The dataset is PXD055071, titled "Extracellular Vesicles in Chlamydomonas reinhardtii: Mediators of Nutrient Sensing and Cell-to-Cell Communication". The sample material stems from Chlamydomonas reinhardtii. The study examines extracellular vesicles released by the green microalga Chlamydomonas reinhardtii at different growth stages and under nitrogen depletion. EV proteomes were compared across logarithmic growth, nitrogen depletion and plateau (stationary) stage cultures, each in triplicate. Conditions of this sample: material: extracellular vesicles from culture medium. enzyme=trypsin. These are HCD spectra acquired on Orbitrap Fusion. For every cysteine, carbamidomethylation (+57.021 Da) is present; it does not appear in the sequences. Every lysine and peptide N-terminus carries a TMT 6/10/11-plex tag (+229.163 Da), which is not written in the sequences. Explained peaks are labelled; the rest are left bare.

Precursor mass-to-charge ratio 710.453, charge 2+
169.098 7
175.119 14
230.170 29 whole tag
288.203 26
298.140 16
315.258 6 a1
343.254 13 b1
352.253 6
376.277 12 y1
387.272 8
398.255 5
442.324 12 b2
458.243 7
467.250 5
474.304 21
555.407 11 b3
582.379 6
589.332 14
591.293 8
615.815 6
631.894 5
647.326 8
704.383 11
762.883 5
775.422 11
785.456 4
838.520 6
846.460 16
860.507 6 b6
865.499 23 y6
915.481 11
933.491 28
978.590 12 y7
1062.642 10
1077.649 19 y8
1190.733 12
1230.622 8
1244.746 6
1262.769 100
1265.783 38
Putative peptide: LVLPGELAK, carrying a sodium ion in place of a proton (+21.982 Da) at an undetermined site
Match confidence: 0.90